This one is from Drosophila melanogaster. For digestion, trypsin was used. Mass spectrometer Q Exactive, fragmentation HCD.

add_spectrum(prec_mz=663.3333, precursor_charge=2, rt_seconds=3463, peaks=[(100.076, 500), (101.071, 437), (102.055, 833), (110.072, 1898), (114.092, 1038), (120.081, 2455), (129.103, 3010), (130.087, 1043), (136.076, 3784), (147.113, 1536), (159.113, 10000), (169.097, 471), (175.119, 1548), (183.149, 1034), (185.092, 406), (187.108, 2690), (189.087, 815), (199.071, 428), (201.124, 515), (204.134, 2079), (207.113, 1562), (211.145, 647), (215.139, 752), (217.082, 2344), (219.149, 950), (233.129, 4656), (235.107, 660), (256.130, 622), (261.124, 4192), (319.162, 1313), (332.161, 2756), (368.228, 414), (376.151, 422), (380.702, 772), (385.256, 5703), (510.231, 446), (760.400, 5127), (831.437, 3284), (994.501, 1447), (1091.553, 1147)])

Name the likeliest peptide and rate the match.
YAPYAPYDPLR (high, 90%)

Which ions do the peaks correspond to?
385.26 y3; 760.40 y6; 136.08 imm Y; 831.44 y7; 332.16 b3; 207.11 a2; 175.12 y1; 994.50 y8; 1091.55 y9; 380.70 y6 2+; 235.11 b2; 376.15 internal-PYD; 368.23 y3-NH3

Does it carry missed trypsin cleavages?
No.